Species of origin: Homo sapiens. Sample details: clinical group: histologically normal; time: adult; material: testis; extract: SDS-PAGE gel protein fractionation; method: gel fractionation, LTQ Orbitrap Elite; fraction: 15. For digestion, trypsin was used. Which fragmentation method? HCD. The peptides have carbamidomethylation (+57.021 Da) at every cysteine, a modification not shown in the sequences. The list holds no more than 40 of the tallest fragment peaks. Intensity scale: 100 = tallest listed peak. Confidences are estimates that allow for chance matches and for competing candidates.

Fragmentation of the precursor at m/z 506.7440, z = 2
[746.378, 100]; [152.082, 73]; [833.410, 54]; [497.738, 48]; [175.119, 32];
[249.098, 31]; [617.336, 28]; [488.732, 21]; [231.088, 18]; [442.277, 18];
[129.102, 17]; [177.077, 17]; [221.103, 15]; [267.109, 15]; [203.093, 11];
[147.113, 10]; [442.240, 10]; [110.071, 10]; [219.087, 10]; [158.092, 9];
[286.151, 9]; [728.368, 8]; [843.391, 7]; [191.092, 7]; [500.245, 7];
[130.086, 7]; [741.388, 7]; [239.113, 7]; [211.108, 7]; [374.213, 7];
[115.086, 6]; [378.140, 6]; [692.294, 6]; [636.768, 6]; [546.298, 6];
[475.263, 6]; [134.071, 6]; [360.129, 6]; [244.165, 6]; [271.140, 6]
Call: [Acetyl]-HSEAATAQR, probability 99%
Mods: acetylation on the N-terminus | Chemical formula: C40H65N15O16 | Matched intensity: 67% | Source protein: Heterogeneous nuclear ribonucleoprotein D0 (HNRNPD, Q14103) | Position in protein: 86-94 | Observed mass: 1011.473 Da | Stretches of unproven order: A7-Q8
Peak assignments: immonium H at 110.07, a1 at 152.08, y1-NH3 at 158.09, y1 at 175.12, a2 at 239.11, b2-H2O at 249.10, b2 at 267.11, y2-NH3 at 286.15, y3 at 374.21, b3-H2O at 378.14, y4 at 475.26, precursor-H2O 2+ at 497.74, y5 at 546.30, y6 at 617.34, b7-H2O at 692.29, y7-H2O at 728.37, y7 at 746.38, y8 at 833.41